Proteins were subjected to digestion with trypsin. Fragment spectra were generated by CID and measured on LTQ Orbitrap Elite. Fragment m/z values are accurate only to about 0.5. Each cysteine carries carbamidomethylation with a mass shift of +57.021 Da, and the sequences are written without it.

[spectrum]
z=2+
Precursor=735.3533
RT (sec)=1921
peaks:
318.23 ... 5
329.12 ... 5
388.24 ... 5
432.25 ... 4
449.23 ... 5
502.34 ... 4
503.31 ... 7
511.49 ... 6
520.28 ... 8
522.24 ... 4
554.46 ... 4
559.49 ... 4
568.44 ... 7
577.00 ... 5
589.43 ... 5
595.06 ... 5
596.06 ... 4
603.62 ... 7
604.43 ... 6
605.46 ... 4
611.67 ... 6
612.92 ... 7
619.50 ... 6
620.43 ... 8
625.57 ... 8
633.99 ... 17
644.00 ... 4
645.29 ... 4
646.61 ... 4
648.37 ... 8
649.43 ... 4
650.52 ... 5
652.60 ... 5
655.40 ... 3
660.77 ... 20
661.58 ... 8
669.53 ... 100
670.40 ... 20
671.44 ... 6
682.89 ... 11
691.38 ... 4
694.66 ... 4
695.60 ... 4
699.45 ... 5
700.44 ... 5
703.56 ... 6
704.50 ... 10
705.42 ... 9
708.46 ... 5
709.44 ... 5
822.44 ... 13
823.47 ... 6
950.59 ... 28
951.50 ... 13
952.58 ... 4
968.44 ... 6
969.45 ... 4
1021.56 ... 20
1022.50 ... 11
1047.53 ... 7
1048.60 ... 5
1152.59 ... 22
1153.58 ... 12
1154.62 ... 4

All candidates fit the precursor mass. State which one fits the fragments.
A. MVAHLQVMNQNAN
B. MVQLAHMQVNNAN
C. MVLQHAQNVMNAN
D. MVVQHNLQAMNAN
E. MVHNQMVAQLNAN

D, peptide MVVQHNLQAMNAN.

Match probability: 99%
Peak labels:
y3: 318.23
y4: 449.23
y5: 520.28
y6: 648.37
b6: 709.44
b7: 822.44
b8: 950.59
b9: 1021.56
b10: 1152.59
b11^2+: 633.99
b12^2+: 669.53
y4-NH3: 432.25
y5-NH3: 503.31
b6-H2O: 691.38
y6 13C: 649.43
b7 13C: 823.47
b8 13C: 951.50
b9 13C: 1022.50
b10 13C: 1153.58